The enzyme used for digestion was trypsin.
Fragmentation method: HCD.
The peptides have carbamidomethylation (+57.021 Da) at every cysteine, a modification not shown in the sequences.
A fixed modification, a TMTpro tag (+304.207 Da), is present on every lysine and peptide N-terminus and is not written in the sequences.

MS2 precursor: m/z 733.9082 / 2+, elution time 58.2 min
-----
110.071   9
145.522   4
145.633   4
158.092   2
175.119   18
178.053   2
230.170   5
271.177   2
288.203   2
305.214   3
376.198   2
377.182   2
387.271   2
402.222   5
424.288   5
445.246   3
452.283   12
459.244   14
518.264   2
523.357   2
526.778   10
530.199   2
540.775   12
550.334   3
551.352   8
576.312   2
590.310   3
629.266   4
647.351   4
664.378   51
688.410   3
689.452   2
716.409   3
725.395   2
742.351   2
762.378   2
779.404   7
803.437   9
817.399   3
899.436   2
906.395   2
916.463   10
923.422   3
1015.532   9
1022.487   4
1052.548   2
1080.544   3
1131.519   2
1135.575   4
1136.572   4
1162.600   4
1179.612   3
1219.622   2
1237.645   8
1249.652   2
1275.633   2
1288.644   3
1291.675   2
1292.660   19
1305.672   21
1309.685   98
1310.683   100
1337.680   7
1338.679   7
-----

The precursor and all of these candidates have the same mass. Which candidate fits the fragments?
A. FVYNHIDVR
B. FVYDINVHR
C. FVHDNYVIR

C, that is, FVHDNYVIR. In terms of matched b and y ions, the counts are 5 for A, 5 for B and 18 for C.

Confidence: high
Ions assigned:
- immonium H, 110.071
- y1-17, 158.092
- y1, 175.119
- y2-17, 271.177
- y2, 288.203
- cleaved tag, 305.214
- internal NYV, 377.182
- y3, 387.271
- b4(2+), 402.222
- a1, 424.288
- b1, 452.283
- b5(2+), 459.244
- a2, 523.357
- internal HDNY, 530.199
- b6(2+), 540.775
- y4, 550.334
- b2, 551.352
- b7(2+), 590.310
- y5-17, 647.351
- y5, 664.378
- b3, 688.410
- p-17(2+), 725.395
- y6-17, 762.378
- y6, 779.404
- b4, 803.437
- y7-17, 899.436
- y7, 916.463
- y8, 1015.532
- a6, 1052.548
- b6, 1080.544
- b7, 1179.612